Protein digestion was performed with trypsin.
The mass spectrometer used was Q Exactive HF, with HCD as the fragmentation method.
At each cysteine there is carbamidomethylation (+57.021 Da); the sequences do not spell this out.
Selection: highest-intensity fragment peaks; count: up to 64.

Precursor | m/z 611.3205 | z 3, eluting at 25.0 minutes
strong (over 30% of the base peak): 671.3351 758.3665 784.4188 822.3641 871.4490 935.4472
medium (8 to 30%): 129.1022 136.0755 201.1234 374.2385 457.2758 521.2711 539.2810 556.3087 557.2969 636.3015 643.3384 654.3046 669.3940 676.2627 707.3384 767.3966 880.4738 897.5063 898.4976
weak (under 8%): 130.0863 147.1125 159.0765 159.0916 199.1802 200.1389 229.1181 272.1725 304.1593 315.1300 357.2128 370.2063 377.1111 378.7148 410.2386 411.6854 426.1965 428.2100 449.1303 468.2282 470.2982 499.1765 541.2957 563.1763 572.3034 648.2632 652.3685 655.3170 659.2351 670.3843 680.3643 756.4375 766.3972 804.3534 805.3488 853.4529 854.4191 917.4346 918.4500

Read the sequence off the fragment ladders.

With a charge of 3+, the precursor at m/z 611.3205 amounts to 1830.940 Da as a neutral molecule.

From the C-terminus, the y series, with water plus one proton (19.018) as its origin:
y1 147.1125: +128.0947 = K
y3 374.2385: +227.1260 = a gap that may be A + R, or L/I + N, or Q + V (this step gives no order)
y4 521.2711: +147.0326 = M(+15.99)
y5 636.3015: +115.0304 = D
y6 707.3384: +71.0369 = A
y7 822.3641: +115.0257 = D
y8 935.4472: +113.0831 = L/I
From: last y ion; to: whole peptide (MH+); difference: 896.50 = residues left unassigned

b series | from N-terminus | start H+ (1.007):
b2 229.1181: +228.1108 = a gap that may be D + L/I, or E + V, or M + P (this step gives no order)
b3 357.2128: +128.0947 = K
b5 557.2969: +200.0841 = a gap that may be A + E (this step gives no order)
b6 671.3351: +114.0382 = N
b7 784.4188: +113.0837 = L/I
b8 897.5063: +113.0875 = L/I

Partial sequence: <gap 228.1108>K<gap 200.0841>NLLLDADM[Oxidation]<gap 227.1260>K. L = Leu or Ile.

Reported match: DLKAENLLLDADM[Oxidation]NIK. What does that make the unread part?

228.1108 = DL (calculated 228.111)
200.0841 = AE (calculated 200.080)
227.1260 = NI (calculated 227.127)
Total: 1830.940 Da calculated, 1830.940 Da from the precursor.

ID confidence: secure, 99%
Peak labels: y1+ (147.1125) | y3+ (374.2385) | y4+ (521.2711) | y5+ (636.3015) | y6+ (707.3384) | y7+ (822.3641) | y7++ (411.6854) | y8+ (935.4472) | y8++ (468.2282) | b2+ (229.1181) | b3+ (357.2128) | b5+ (557.2969) | b6+ (671.3351) | b7+ (784.4188) | b8+ (897.5063) | y1-H2O+ (129.1022) | y1-NH3+ (130.0863) | y4-CH4SO+ (457.2758) | y7-CH4SO+ (758.3665) | y7-H2O+ (804.3534) | y8-CH4SO+ (871.4490) | y8-H2O+ (917.4346) | y10-H2O++ (572.3034) | b4-H2O+ (410.2386) | b5-H2O+ (539.2810) | b6-NH3+ (654.3046) | b7-NH3+ (767.3966) | b8-NH3+ (880.4738) | a2+ (201.1234) | a6+ (643.3384) | int(KA) (200.1389) | int(AEN) (315.1300) | int(DM[Oxidation]N) (377.1111) | int(AENL) (428.2100) | int(DADM[Oxidation]) (449.1303)